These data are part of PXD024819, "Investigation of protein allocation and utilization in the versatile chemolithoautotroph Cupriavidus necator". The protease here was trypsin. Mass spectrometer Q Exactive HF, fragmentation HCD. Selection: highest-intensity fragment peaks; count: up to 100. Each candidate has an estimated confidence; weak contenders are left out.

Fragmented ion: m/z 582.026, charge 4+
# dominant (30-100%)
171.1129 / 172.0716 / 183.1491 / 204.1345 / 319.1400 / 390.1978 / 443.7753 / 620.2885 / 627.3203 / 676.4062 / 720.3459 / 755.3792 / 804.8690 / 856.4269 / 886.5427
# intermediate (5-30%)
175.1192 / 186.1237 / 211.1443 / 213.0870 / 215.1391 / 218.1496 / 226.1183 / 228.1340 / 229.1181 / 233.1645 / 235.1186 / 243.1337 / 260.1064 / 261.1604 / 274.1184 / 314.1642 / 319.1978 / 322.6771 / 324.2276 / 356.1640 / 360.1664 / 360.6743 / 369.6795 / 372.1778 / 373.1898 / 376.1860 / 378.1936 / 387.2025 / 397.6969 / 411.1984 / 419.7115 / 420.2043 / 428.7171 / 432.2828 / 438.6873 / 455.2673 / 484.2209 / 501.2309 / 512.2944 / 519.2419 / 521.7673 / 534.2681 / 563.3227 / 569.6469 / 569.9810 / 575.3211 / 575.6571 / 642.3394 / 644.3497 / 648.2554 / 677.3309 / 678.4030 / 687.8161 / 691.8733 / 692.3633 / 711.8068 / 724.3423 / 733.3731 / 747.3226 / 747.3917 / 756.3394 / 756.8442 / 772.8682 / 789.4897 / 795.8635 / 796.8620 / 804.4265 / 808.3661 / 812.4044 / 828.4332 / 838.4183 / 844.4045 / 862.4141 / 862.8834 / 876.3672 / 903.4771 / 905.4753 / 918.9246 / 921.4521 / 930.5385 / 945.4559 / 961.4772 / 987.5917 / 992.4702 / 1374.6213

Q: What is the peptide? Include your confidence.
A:
1) GIGNFLDPHHM(ox)EVELTEGEGK, 0.99

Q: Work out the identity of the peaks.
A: {"y2": 204.1345, "y4": 390.1978, "y5": 519.2419, "y6": 620.2885, "y7": 733.3731, "y8": 862.4141, "y9": 961.4772, "y12": 1374.6213, "y12(2+)": 687.8161, "y13(2+)": 756.3394, "y14(2+)": 804.8690, "y16(2+)": 918.9246, "b2": 171.1129, "b3": 228.1340, "b14(2+)": 796.8620, "y2-18": 186.1237, "y5-18": 501.2309, "y8-18": 844.4045, "y13-64(2+)": 724.3423, "y14-64(2+)": 772.8682, "y14-18(2+)": 795.8635, "internal GNF": 319.1400, "internal PHH": 372.1778, "internal FLD": 376.1860, "internal PHHM(ox)E": 648.2554, "internal PHHM(ox)EV": 747.3226, "y13(2+) iso1": 756.8442}

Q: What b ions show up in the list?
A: b2, b3 and b14.

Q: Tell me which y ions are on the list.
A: y2, y4, y5, y6, y7, y8, y9, y12, y13, y14 and y16.

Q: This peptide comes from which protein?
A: Dihydrolipoyl dehydrogenase (pdhL, Q0KBV8), residues 229 to 249.

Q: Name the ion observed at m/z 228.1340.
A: m/z 228.1340, ion b3, the first 3 residues (GIG), charge 1+.